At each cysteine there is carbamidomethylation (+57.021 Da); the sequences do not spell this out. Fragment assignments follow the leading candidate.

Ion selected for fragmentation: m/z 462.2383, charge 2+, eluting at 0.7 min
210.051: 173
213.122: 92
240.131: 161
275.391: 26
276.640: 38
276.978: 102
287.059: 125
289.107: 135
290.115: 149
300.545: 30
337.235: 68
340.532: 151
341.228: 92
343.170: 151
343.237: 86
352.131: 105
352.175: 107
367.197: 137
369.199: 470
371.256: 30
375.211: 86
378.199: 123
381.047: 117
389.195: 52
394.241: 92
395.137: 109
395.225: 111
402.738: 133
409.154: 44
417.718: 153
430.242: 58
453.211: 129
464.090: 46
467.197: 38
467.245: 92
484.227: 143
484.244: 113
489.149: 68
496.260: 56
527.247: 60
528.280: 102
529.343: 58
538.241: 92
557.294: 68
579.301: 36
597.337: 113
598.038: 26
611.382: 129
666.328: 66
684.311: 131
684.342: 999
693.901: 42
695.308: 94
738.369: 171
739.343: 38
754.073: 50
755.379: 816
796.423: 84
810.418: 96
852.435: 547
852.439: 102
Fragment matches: 369.20 = y(3) | 484.23 = y(4) | 684.34 = y(6) | 755.38 = y(7) | 852.44 = y(8) | 352.18 = y(3)-NH3 | 467.20 = y(4)-NH3 | 579.30 = y(5)-H2O | 666.33 = y(6)-H2O | 417.72 = y(8)-H2O 2+ | 453.21 = internal SLDH
Hits:
#1 APASLDHGR	almost certain
Modified residues: none; Molecular formula: C38H62N14O13; Monoisotopic mass: 922.4621 Da; Error: -0.0 ppm; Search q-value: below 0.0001; Taxon: Brucella abortus; Neutral mass: 922.462 Da

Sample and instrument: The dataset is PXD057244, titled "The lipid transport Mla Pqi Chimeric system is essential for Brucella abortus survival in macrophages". The sample analysed here came from Brucella abortus. Conditions of this sample: material: cell lysate; extract: Strep-tag affinity pull-down of MpcA (MagStrep XT beads). Enzymatic digestion was performed using trypsin. The experiment used timsTOF Pro as its mass spectrometer.